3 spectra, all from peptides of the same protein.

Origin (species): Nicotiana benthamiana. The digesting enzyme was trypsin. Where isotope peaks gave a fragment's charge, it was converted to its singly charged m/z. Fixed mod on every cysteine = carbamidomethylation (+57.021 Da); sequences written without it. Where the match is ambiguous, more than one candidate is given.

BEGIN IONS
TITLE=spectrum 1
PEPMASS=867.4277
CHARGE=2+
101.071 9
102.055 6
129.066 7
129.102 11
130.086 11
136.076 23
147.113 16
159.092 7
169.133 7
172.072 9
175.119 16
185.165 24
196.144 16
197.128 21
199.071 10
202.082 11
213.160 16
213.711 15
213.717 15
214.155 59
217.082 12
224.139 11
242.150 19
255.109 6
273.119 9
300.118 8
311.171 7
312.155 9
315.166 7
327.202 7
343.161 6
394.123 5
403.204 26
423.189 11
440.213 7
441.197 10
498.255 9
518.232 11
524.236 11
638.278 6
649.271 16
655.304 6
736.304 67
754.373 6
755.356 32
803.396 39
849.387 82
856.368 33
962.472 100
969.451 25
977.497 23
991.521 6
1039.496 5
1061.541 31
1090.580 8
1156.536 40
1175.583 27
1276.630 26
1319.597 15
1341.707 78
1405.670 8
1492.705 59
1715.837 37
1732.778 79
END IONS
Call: QISETNVILSMDNNR
ID confidence: 0.99
Identified fragments: y(1) 175.12, y(3) 403.20, y(4) 518.23, y(5) 649.27, y(6) 736.30, y(7) 849.39, y(8) 962.47, y(9) 1061.54, y(10) 1175.58, y(11) 1276.63, y(12) 1405.67, y(13) 1492.71, y(14)²⁺ 803.40, b(2) 242.15, b(2)-H2O 224.14, b(3)-H2O 311.17, b(3)-NH3 312.16, b(4)-H2O 440.21, b(4)-NH3 441.20, b(6)-H2O 655.30, b(7)-H2O 754.37, b(7)-NH3 755.36, a(1) 101.07, a(2) 214.16, internal-VI-CO 185.17, internal-SE-H2O 199.07, internal-VI 213.16, internal-SE 217.08, internal-TNV 315.17, internal-NVI 327.20, imm(E) 102.06

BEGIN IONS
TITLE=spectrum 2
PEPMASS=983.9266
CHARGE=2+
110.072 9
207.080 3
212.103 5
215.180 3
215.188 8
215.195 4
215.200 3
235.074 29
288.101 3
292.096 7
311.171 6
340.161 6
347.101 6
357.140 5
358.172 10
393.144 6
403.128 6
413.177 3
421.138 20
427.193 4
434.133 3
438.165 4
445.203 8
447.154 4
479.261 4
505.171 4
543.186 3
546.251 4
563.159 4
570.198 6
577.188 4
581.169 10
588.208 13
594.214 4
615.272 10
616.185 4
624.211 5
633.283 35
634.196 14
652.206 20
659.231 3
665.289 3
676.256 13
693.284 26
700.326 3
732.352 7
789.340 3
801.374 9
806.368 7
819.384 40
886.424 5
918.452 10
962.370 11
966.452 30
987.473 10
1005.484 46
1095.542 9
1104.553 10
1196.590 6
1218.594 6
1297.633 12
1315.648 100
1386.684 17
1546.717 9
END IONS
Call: M[Oxidation]SGECAPNVSVSVSTSHTT
ID confidence: 0.99
Identified fragments: y(3) 358.17, y(4) 445.20, y(5) 546.25, y(6) 633.28, y(7) 732.35, y(8) 819.38, y(9) 918.45, y(10) 1005.48, y(11) 1104.55, y(12) 1218.59, y(13) 1315.65, y(14) 1386.68, y(15) 1546.72, b(2) 235.07, b(3) 292.10, b(4) 421.14, b(5) 581.17, b(6) 652.21, b(9) 962.37, y(3)-H2O 340.16, y(4)-H2O 427.19, y(6)-H2O 615.27, y(8)-H2O 801.37, y(10)-H2O 987.47, y(13)-H2O 1297.63, b(4)-CH4SO 357.14, b(4)-H2O 403.13, b(5)-H2O 563.16, b(6)-CH4SO 588.21, b(6)-H2O 634.20, a(2) 207.08, a(4) 393.14, a(6) 624.21, internal-PN 212.10, internal-PNV 311.17, internal-GEC 347.10, internal-STSH 413.18, internal-SGEC 434.13, imm(H) 110.07

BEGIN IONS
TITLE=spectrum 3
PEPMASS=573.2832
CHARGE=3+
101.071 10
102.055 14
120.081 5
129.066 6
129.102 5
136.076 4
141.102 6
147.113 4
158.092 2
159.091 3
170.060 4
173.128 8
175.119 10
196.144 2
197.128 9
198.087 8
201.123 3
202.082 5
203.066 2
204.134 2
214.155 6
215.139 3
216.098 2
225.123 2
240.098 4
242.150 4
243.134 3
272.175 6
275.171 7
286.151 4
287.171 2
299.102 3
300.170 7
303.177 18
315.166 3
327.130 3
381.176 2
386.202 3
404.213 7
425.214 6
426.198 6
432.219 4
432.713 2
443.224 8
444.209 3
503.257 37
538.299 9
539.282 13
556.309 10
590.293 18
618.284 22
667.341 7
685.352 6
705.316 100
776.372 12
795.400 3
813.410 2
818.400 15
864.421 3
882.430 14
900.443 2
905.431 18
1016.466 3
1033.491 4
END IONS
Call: QISNLQ[Deamidated]QSISDAEQR
ID confidence: 0.98
Identified fragments: y(1) 175.12, y(2) 303.18, y(3) 432.22, y(4) 503.26, y(5) 618.28, y(6) 705.32, y(7) 818.40, y(8) 905.43, y(9) 1033.49, b(2) 242.15, b(4) 443.22, b(5) 556.31, b(6) 685.35, b(7) 813.41, b(8) 900.44, y(1)-NH3 158.09, y(2)-NH3 286.15, y(9)-NH3 1016.47, b(2)-NH3 225.12, b(4)-H2O 425.21, b(4)-NH3 426.20, b(5)-H2O 538.30, b(5)-NH3 539.28, b(6)-H2O 667.34, b(8)-H2O 882.43, a(1) 101.07, a(2) 214.16, internal-IS-CO 173.13, internal-QS-H2O 198.09, internal-IS 201.12, internal-SN 202.08, internal-SD 203.07, internal-LQ[Deamidated]-CO 215.14, internal-QS 216.10, internal-LQ[Deamidated] 243.13, internal-ISN 315.17, internal-SNLQ[Deamidated] 444.21, imm(E) 102.06

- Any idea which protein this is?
  Keratin, type II cytoskeletal 1 (KRT1, P04264, Homo sapiens).

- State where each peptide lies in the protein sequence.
  QISETNVILSMDNNR (329-343), QISNLQQSISDAEQR (418-432), MSGECAPNVSVSVSTSHTT (493-511).

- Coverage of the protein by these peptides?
  Sequence coverage is 8% (49 of 644 residues).